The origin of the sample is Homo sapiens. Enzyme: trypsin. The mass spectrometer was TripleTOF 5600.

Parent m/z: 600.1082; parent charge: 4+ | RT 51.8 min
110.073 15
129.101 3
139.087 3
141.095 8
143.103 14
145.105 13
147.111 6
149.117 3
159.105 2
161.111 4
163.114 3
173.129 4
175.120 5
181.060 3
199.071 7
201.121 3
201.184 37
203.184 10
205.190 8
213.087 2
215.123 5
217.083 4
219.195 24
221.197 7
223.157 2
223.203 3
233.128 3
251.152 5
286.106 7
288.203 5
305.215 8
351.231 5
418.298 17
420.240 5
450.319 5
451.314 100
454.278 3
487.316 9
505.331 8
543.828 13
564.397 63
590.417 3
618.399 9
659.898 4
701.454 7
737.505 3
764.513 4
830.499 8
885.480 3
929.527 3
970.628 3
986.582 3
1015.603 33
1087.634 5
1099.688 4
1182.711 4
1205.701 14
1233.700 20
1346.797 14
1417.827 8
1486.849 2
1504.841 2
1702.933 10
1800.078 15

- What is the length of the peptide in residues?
  13 residues in total.

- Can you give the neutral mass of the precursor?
  2396.404 Da, found by subtracting 1.00728 from the m/z and multiplying the difference by 4.

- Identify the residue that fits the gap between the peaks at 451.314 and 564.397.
  gap=113.083; residue=leucine or isoleucine (L/I); residue mass=113.084

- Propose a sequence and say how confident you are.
  (itraq8)-K(itraq8)YDAFLASESLIK(itraq8) (secure)

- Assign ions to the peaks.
  SL-CO internal = 173.129, SL internal = 201.121, y1 = 451.314, b4^2 = 543.828, y2 = 564.397, b1 = 737.505, y4 = 764.513, b3 = 1015.603, a5 = 1205.701, b5 = 1233.700, b6 = 1346.797, b7 = 1417.827, b8-H2O = 1486.849, b8 = 1504.841, b10-H2O = 1702.933